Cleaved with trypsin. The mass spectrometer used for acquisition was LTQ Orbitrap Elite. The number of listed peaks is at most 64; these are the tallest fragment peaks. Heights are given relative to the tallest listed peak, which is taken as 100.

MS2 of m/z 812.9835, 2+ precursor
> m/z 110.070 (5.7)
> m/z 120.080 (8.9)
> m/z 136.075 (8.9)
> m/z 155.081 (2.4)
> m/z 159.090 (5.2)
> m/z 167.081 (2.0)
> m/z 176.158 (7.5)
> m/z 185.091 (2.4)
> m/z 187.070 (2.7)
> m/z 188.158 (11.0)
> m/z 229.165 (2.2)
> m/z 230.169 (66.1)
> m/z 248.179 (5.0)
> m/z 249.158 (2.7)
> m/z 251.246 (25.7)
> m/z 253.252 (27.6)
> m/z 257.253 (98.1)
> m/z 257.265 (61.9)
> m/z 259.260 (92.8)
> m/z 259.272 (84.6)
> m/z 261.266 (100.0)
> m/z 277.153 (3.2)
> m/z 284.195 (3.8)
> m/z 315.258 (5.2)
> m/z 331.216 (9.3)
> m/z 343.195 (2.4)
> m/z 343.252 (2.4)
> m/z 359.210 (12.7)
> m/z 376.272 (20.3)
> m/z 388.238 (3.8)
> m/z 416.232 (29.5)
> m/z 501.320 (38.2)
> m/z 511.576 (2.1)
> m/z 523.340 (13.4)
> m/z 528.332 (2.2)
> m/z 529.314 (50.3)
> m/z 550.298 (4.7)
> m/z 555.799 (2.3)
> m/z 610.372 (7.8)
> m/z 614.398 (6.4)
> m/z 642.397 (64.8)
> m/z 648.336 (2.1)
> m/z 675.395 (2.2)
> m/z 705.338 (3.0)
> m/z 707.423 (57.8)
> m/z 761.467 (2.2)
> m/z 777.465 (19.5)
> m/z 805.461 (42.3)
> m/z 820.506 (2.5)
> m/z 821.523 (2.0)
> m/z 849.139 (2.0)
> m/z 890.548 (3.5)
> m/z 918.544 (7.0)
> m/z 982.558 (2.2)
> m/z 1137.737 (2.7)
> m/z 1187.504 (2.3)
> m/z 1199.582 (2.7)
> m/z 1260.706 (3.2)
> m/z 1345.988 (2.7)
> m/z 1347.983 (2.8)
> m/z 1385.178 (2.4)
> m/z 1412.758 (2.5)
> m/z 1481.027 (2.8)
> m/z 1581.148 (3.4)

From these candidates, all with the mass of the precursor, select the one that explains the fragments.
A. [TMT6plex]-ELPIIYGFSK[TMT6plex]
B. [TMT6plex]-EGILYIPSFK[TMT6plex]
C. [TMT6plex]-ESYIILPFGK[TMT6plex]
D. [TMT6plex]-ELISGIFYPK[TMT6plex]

[TMT6plex]-EGILYIPSFK[TMT6plex], labeled B. In terms of matched b and y ions, the counts are 3 for A, 11 for B, 2 for C and 2 for D.

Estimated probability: 0.99
Ion assignments:
| m/z | ion |
|---|---|
| 376.272 | y(1)+ |
| 523.340 | y(2)+ |
| 610.372 | y(3)+ |
| 707.423 | y(4)+ |
| 820.506 | y(5)+ |
| 359.210 | b(1)+ |
| 416.232 | b(2)+ |
| 529.314 | b(3)+ |
| 642.397 | b(4)+ |
| 805.461 | b(5)+ |
| 918.544 | b(6)+ |
| 331.216 | a(1)+ |
| 388.238 | a(2)+ |
| 501.320 | a(3)+ |
| 777.465 | a(5)+ |
| 890.548 | a(6)+ |
| 284.195 | internal GIL |
| 120.080 | immonium F |
| 136.075 | immonium Y |
| 230.169 | intact tag |